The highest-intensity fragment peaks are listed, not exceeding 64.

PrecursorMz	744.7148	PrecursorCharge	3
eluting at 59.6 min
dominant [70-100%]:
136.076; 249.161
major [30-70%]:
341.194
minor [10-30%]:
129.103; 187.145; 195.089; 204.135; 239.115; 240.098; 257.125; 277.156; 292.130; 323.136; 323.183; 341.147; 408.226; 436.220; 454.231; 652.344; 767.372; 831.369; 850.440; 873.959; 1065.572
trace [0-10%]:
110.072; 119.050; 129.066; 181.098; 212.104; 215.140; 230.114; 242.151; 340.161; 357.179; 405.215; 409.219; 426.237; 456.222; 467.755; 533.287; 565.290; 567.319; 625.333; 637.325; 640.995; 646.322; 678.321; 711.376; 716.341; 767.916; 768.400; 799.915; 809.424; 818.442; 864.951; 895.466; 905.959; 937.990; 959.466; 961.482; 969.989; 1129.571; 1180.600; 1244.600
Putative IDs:
1. LYQQTLLQDGLKDM(+15.99)LDHGK - 99%
PTMs: oxidation on M14 | Chemical formula: C97H158N26O32S | Theoretical neutral mass: 2231.1256 Da | Share of listed intensity explained: 71% | Precursor neutral mass: 2231.123 Da
Fragment assignments: imm. H (110.07), y(1)-H2O (129.10), imm. Y (136.08), int TL-CO (187.15), int HG (195.09), y(2) (204.14), int QT-H2O (212.10), int TL (215.14), int QT (230.11), int LQ (242.15), a(2) (249.16), int QQ (257.13), b(2) (277.16), int YQ (292.13), y(3)-H2O (323.18), y(3) (341.19), int LQD (357.18), b(3) (405.22), y(4) (456.22), y(10)-CH4SO++ (533.29), y(10)++ (565.29), y(6)-CH4SO (652.34), y(12)-NH3++ (678.32), y(6) (716.34), y(7)-CH4SO (767.37), y(14)-CH4SO++ (767.92), y(14)++ (799.92), y(15)-CH4SO++ (818.44), y(7) (831.37), y(15)++ (850.44), y(8)-CH4SO (895.47), y(16)-NH3++ (905.96), y(8) (959.47), y(17)-NH3++ (969.99), y(10)-CH4SO (1065.57), y(10) (1129.57), y(11)-CH4SO (1180.60), y(11) (1244.60)

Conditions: Source organism: Homo sapiens. Cleaved with trypsin. The peptide ions were fragmented by HCD.